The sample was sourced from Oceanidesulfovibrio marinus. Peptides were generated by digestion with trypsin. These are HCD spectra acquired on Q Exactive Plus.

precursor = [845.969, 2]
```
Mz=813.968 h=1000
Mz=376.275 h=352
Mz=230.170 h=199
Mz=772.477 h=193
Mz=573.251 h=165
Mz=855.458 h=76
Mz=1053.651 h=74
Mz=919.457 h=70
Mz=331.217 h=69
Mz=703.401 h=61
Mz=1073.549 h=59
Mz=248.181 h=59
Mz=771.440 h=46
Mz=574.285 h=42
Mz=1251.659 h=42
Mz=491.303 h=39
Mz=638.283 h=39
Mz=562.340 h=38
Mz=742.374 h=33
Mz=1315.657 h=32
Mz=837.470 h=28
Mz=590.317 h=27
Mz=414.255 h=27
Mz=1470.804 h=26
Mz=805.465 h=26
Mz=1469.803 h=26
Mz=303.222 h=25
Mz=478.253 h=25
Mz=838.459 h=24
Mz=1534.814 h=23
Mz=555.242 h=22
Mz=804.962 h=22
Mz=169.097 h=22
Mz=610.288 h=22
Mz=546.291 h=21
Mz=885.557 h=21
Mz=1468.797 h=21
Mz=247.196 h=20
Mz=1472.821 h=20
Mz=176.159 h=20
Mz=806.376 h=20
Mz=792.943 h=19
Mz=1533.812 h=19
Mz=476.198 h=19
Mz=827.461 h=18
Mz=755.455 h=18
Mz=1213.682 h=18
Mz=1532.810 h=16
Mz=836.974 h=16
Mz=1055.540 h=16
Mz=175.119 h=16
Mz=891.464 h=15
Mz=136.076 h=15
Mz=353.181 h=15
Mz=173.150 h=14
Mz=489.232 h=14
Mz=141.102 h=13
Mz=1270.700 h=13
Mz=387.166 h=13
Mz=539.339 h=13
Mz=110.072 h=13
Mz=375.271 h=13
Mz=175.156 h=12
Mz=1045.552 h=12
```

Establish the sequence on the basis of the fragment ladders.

For precursor m/z 845.969 and charge 2+: neutral mass 1689.923 Da.

Here is the y series, read from the C-terminus and starting from water plus a proton (19.018):
y1 376.275: +357.257 = K(+229.16)
y2 491.303: +115.028 = D
y3 562.340: +71.037 = A
y5 772.477: +210.137 = perhaps L/I + P (order unknown)
y6 885.557: +113.080 = L/I
y8 1053.651: +168.094 = perhaps A + P (order unknown)
y9 1213.682: +160.031 = C(+57.02)
Beyond the last y ion, up to the whole peptide (MH+): 477.25 = perhaps M(+15.99) + T, after taking off the terminal +229.16 (order unknown)

The b ions, taken from the N-terminus, build up from a proton (1.007):
b1 331.217: +330.210 = T with the terminal +229.16
b2 478.253: +147.036 = M(+15.99)
b3 638.283: +160.030 = C(+57.02)
b5 806.376: +168.093 = perhaps A + P (order unknown)
b6 919.457: +113.081 = L/I
b? 1315.657: +396.200 = a gap that this step does not resolve
Interval from the last b ion to the full peptide (MH+ less H2O): 357.26 = K(+229.16)

These singly charged ions give only part of the sequence: [+229.1629]-TM[+15.9949]C[+57.0215](168.093 Da)L(210.137 Da)ADK[+229.1629]. I and L are not distinguished.

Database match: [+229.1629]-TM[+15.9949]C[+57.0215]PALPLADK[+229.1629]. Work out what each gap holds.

168.093 = PA (calculated 168.090)
210.137 = PL (calculated 210.137)
Its calculated mass is 1689.920 Da, and the precursor gives 1689.923.

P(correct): 99%
What each peak is: 813.97 = p-CH4SO++ | 376.28 = y1 | 230.17 = whole tag | 772.48 = y5 | 855.46 = b6-CH4SO | 1053.65 = y8 | 919.46 = b6 | 331.22 = b1 | 574.29 = b3-CH4SO | 1251.66 = b10-CH4SO | 491.30 = y2 | 638.28 = b3 | 562.34 = y3 | 742.37 = b5-CH4SO | 1315.66 = b10 | 414.26 = b2-CH4SO | 303.22 = a1 | 478.25 = b2 | 610.29 = a3 | 885.56 = y6 | 806.38 = b5 | 755.46 = y5-NH3 | 1213.68 = y9 | 891.46 = a6